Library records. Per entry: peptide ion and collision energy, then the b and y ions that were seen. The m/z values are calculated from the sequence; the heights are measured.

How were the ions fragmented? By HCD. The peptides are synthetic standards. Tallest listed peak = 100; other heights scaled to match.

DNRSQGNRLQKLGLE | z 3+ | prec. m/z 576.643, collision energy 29
148.0604	83	y1
261.1445	42	y2
464.7208	25	b8++
521.2629	17	b9++
564.3302	8	y10++
585.2921	100	b10++
649.3396	100	b11++
671.8755	17	y12++
705.8817	92	b12++
734.3924	100	b13++
790.9344	42	b14++
800.4876	8	y7

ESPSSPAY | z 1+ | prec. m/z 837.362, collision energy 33
182.0812	3	y1
217.0819	2	b2
253.1183	10	y2
314.1347	2	b3
350.1711	100	y3
401.1667	2	b4
437.2031	19	y4
488.1987	4	b5
585.2515	3	b6
621.2878	29	y6
656.2886	1	b7
708.3199	1	y7

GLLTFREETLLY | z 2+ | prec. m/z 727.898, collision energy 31
171.1128	7	b2
182.0812	35	y1
284.1969	9	b3
295.1652	44	y2
385.2445	4	b4
473.7533	2	b8++
524.2771	13	b9++
580.8192	6	b10++
688.4141	4	b6
817.4567	2	b7
923.4833	3	y7
946.4993	14	b8
1047.5470	47	b9
1070.5516	6	y8
1160.6310	100	b10
1171.5994	12	y9
1273.7151	20	b11
1284.6835	4	y10

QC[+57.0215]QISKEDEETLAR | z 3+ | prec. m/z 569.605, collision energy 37
175.1190	45	y1
230.6475	2	y4++
246.1561	36	y2
289.0965	41	b2
359.2401	36	y3
417.1551	7	b3
460.2878	90	y4
530.2391	2	b4
545.7724	27	y9++
589.3304	72	y5
645.8304	7	y11++
709.8597	2	y12++
718.3730	70	y6
789.8751	4	y13++
833.4000	88	y7
962.4425	100	y8
1090.5375	11	y9
1177.5696	32	y10
1290.6536	2	y11

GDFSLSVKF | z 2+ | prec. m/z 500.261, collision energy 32
166.0863	54	y1
173.0557	23	b2
294.1812	100	y2
297.1865	3	y5++
320.1241	11	b3
393.2496	19	y3
407.1561	10	b4
414.2367	4	y7++
480.2816	47	y4
520.2402	4	b5
593.3657	42	y5
680.3978	80	y6
827.4662	23	y7